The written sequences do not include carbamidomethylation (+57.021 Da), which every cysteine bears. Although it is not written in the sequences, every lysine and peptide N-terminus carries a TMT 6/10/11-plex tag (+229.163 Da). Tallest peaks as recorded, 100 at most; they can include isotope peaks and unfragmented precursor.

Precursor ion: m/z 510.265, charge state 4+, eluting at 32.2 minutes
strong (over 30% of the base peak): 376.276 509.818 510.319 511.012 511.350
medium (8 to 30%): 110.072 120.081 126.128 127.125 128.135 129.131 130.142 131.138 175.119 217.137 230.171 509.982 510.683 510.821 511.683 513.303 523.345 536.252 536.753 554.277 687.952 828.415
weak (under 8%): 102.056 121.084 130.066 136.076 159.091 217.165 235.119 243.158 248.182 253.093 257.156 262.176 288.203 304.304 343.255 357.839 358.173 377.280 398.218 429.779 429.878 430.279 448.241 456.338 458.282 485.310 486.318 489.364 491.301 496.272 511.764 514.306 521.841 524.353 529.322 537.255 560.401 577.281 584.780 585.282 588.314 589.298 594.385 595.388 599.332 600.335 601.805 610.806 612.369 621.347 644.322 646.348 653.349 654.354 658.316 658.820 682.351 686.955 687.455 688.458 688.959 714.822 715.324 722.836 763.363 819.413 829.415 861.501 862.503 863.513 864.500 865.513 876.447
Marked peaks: 376.276: y1 | 523.345: y2 | 262.176: y2^2 | 594.385: y3 | 496.272: b2 | 682.351: b3 | 819.413: b4 | 536.252: b6^2 | 357.839: b6^3 | 584.780: b7^2 | 658.316: b8^2 | 722.836: b9^2 | 601.805: y8-NH3^2 | 102.056: E immonium | 110.072: H immonium | 120.081: F immonium | 159.091: W immonium | 230.171: cleaved tag | 126.128: reporter ion | 127.125: reporter ion | 128.135: reporter ion | 129.131: reporter ion | 130.142: reporter ion | 131.138: reporter ion | 121.084: F immonium isotope | 358.173: b6^3 isotope | 377.280: y1 isotope | 524.353: y2 isotope | 536.753: b6^2 isotope | 537.255: b6^2 2nd isotope | 585.282: b7^2 isotope | 595.388: y3 isotope | 658.820: b8^2 isotope
Sequence: EHWHHDPFEAFK
Match probability: 99%
Calculated mass: 2037.0263 Da
Share of listed intensity explained: 36%
Bond coverage: 9 of 11
Residues the ladder does not order: E1-H2, H5-D6

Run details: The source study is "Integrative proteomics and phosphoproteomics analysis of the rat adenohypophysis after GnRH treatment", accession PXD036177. The sample material stems from Rattus norvegicus. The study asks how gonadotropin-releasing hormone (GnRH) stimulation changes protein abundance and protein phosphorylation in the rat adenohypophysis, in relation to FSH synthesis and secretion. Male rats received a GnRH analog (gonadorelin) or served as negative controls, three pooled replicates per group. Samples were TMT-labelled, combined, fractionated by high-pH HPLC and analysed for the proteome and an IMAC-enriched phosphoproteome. The protein sample was treated with trypsin for digestion. Setup: Q Exactive HF, HCD.